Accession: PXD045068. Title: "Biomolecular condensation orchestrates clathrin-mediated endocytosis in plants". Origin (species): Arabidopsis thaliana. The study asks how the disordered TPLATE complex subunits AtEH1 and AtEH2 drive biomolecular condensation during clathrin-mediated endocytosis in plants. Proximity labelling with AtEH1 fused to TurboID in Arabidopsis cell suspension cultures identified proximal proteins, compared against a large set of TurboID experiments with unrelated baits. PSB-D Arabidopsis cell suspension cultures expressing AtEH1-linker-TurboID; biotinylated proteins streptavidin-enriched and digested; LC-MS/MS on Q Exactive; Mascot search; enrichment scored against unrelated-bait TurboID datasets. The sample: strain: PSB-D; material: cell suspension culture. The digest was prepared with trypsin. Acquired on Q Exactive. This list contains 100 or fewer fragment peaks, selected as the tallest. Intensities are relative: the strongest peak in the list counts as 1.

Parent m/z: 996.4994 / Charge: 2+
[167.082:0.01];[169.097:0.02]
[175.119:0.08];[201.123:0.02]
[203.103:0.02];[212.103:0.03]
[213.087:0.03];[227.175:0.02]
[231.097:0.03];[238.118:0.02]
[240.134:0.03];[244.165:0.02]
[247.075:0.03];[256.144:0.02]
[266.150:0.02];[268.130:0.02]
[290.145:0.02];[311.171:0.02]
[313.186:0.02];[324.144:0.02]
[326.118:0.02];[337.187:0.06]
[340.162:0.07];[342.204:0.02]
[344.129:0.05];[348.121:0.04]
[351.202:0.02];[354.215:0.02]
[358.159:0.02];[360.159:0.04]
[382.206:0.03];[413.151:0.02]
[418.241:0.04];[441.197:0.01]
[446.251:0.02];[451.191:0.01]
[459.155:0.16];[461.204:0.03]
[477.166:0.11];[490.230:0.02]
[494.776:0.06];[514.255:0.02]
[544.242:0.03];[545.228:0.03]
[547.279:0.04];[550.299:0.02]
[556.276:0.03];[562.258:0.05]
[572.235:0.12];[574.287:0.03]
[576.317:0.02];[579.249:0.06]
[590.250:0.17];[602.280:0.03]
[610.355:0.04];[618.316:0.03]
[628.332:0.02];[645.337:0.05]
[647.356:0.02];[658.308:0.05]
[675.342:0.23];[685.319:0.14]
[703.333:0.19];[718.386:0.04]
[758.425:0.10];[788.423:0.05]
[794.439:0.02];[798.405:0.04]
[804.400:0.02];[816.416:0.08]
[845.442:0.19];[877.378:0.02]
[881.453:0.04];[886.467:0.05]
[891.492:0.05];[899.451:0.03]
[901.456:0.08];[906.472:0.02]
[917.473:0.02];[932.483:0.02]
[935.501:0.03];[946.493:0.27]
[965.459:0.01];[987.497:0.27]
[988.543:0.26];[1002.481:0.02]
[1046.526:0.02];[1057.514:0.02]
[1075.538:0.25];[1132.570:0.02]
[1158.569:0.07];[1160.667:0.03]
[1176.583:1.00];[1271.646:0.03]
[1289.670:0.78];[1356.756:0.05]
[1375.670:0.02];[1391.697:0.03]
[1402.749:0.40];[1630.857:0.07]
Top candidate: ETMDLLITETGIGAEKDR
Conf.: firm, 99%
Formula: C83H142N22O32S | Calculated monoisotopic mass: 1990.9881 Da | Explained intensity: 75% | Backbone bonds with an ion: 16 of 17 | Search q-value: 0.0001 | Precursor neutral mass: 1990.984 Da | Order not fixed by the main ion series: E1-T2
Ions assigned: 175.119 -> y1, 203.103 -> a2, 213.087 -> b2-H2O, 227.175 -> internal LL, 231.097 -> b2, 247.075 -> internal MD, 290.145 -> y2, 342.204 -> internal DLL, 344.129 -> b3-H2O, 348.121 -> internal TMD, 360.159 -> internal MDL, 418.241 -> y3, 459.155 -> b4-H2O, 461.204 -> internal TMDL, 477.166 -> b4, 547.279 -> y4, 572.235 -> b5-H2O, 590.250 -> b5, 618.316 -> y5, 645.337 -> y12²⁺, 658.308 -> y6-NH3, 675.342 -> y6, 685.319 -> b6-H2O, 703.333 -> b6, 758.425 -> y14²⁺, 788.423 -> y7, 798.405 -> b7-H2O, 816.416 -> b7, 845.442 -> y8, 881.453 -> y16²⁺, 899.451 -> b8-H2O, 917.473 -> b8, 946.493 -> y9, 987.497 -> parent-H2O²⁺, 1057.514 -> y10-H2O, 1075.538 -> y10, 1158.569 -> y11-H2O, 1176.583 -> y11, 1271.646 -> y12-H2O, 1289.670 -> y12, 1402.749 -> y13, 1630.857 -> y15